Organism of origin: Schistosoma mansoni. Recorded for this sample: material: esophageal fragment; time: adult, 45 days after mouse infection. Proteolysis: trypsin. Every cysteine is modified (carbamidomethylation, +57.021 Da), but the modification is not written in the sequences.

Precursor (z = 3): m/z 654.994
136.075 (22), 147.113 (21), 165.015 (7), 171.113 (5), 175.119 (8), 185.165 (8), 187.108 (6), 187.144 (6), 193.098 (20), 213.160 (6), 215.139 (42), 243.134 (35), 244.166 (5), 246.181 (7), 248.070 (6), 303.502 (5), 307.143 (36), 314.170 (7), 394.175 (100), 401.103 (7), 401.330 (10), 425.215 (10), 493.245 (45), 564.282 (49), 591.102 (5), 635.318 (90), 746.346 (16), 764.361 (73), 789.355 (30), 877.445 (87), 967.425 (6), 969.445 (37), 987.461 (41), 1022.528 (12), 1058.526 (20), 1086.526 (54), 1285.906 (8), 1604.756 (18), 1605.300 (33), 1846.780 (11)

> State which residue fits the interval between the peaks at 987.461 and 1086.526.
The gap equals 99.065 and corresponds to valine (V), which has a residue mass of 99.068.

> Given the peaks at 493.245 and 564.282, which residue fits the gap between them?
Delta = 71.037; match: alanine (A) (residue mass 71.037).

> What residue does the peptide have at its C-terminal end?
Lysine, i.e. K.

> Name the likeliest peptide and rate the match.
LEM(+15.99)NREPTVLEAAVSCK (99%)

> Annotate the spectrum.
ion	m/z
y3	394.175
y6	635.318
y8	877.445
y7	764.361
b9	1086.526
y5	564.282
y4	493.245
a2	215.139
b8	987.461
b8-18	969.445
y2	307.143
b2	243.134
b6	789.355
y1	147.113
a9	1058.526
y7-18	746.346
b9-64	1022.528
VL-28 internal	185.165
LEA internal	314.170
VS internal	187.108
SC internal	248.070
VL internal	213.160
AV internal	171.113

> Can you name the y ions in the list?
y1, y2, y3, y4, y5, y6, y7 and y8.

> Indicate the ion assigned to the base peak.
That's y3 at m/z 394.175, in other words the last 3 residues (SCK), charge 1+.

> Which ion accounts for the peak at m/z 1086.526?
The peak at m/z 1086.526 belongs to b9, i.e. the first 9 residues (LEMNREPTV), charge 1+.